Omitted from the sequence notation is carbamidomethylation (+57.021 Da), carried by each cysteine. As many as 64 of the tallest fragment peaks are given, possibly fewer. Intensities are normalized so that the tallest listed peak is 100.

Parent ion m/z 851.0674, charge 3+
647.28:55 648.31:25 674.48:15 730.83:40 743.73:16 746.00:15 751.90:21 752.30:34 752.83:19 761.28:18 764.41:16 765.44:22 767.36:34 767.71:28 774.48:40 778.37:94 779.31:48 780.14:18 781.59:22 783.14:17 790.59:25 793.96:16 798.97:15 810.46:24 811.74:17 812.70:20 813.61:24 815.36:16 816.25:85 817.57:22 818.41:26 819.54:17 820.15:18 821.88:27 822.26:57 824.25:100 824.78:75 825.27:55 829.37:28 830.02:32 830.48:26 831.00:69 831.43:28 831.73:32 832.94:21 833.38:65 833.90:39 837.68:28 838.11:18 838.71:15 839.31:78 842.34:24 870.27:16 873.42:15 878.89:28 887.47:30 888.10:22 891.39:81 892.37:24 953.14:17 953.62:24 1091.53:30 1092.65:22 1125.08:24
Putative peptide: AQSDEETAGKQSEVSLLMDEVER
Confidence: 90%
Chemical formula: C103H171N29O44S; Error: +1.9 ppm; Backbone bonds with an ion: 7 of 22; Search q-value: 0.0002
Labelled peaks: y5 (647.28), y6 (778.37), y7 (891.39), y9 (1091.53), y14++ (831.73), b7 (761.28), b14++ (730.83), b15++ (774.48), b16++ (831.00), b18++ (953.14), y5 iso1 (648.31), y6 iso1 (779.31), y7 iso1 (892.37), y9 iso1 (1092.65)

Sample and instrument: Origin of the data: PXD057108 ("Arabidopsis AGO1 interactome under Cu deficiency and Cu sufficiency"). The biological source of the sample is Arabidopsis thaliana. Proteins were subjected to digestion with trypsin. Instrument: Orbitrap Fusion, CID. Low-resolution MS/MS; allow 0.5 m/z on fragment masses.